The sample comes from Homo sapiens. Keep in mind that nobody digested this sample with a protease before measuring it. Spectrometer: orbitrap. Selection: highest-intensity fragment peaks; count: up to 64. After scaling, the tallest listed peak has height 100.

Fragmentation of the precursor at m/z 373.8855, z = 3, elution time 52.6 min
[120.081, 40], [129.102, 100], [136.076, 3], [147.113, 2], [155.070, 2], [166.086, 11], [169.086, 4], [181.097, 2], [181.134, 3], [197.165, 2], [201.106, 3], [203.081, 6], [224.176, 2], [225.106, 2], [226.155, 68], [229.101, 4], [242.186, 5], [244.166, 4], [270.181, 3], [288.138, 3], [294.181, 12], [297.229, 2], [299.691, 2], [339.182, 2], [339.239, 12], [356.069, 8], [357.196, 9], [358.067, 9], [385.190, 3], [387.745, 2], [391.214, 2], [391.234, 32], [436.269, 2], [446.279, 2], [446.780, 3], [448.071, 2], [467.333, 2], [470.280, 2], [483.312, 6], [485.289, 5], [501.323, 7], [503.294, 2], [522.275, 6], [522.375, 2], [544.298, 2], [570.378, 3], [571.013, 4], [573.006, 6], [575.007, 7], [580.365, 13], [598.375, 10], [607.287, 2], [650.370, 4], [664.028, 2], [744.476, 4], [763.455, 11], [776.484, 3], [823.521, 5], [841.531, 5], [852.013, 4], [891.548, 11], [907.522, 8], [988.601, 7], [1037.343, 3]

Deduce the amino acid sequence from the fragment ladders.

The precursor appears at m/z 373.8855 with charge 3+; its neutral mass is 1118.635 Da.

y ladder as read from the C-terminus, with water plus a proton (19.018) as the base:
y1 166.086: +147.068 = F
y2 294.181: +128.095 = K
y3 391.234: +97.053 = P
y4 522.275: +131.041 = M
y5 650.370: +128.095 = K
y6 763.455: +113.085 = L/I
y7 891.548: +128.093 = K
y8 988.601: +97.053 = P
Going from the last y ion to the whole peptide (MH+): 131.04 = M

b series, reading in from the N-terminus, initial value a proton (1.007):
b2 229.101: +228.094 = possibly D + L/I, or E + V, or M + P, or N + N
b3 357.196: +128.095 = K
b4 470.280: +113.084 = L/I
b5 598.375: +128.095 = K

We match the spectrum to MPKIKMPKF, calculated mass 1118.634 Da. Note that the steps do not separate L from I.

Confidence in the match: very strong
Assigned peaks: 120.081 [imm. F], 391.234 [y3], 580.365 [b5-H2O], 339.239 [internal PKI], 294.181 [y2], 763.455 [y6], 166.086 [y1], 891.548 [y7], 598.375 [b5], 357.196 [b3], 988.601 [y8], 501.323 [internal KIKM], 522.275 [y4], 485.289 [internal KMPK], 650.370 [y5], 229.101 [b2], 201.106 [a2], 570.378 [a5], 446.279 [y7²⁺], 467.333 [internal PKIK], 339.182 [b3-H2O], 470.280 [b4], 299.691 [b5²⁺]